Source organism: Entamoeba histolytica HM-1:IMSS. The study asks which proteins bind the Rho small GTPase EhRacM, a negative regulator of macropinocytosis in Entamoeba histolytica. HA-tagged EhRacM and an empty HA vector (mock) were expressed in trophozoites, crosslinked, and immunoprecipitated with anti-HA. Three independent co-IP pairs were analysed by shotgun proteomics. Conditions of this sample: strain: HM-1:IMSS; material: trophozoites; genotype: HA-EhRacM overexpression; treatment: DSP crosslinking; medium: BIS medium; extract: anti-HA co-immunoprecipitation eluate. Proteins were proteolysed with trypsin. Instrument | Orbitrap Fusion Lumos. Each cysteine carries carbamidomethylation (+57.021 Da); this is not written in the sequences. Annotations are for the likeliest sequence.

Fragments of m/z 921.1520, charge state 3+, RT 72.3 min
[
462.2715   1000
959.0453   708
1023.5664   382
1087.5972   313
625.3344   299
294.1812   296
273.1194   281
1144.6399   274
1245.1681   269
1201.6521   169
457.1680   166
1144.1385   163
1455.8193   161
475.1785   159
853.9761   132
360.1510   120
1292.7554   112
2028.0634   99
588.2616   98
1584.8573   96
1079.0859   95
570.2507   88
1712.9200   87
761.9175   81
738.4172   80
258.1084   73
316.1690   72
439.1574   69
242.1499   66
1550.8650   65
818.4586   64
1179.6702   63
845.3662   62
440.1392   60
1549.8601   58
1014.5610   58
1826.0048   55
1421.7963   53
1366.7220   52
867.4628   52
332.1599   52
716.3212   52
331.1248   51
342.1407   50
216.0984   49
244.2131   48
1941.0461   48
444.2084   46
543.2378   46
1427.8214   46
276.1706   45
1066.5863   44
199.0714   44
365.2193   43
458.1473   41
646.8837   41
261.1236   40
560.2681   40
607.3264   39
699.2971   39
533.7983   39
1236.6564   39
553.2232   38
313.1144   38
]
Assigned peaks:
mz,ion
216.10,int(QS)
242.15,int(LQ)
258.11,int(QE)
261.12,int(YP)
273.12,b3
276.17,y2-H2O
294.18,y2
313.11,int(QSD-H2O)
331.12,int(QSD)
332.16,int(YPA)
342.14,b4-H2O
360.15,b4
365.22,y3
444.21,int(QSDL)
457.17,b5-H2O
458.15,b5-NH3
462.27,y4
475.18,b5
560.27,a6
570.25,b6-H2O
588.26,b6
625.33,y5
699.30,b7-NH3
716.32,b7
738.42,y6
761.92,y13 2+
818.46,y14 2+
845.37,b8
853.98,y15 2+
959.05,y17 2+
1014.56,y18-H2O 2+
1023.57,y18 2+
1079.09,y19-NH3 2+
1087.60,y19 2+
1144.14,y20 2+
1144.64,y20 2+ M+1
1201.65,y21 2+
1236.66,y22-NH3 2+
1245.17,y22 2+
1366.72,y12
Possible identities:
  SGQSDLQEPIALRPTSETIIYPAFK 99%
Monoisotopic mass: 2760.4334 Da
Share of listed intensity explained: 80%
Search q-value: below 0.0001
Protein: Proline--tRNA ligase (EHI_040400, C4M2G9)
Protein positions: 130-154
Protein's organism: Entamoeba histolytica
Neutral mass: 2760.434 Da
Stretches of unproven order: S1-Q3, P9-I10, P14-I19, F24-K25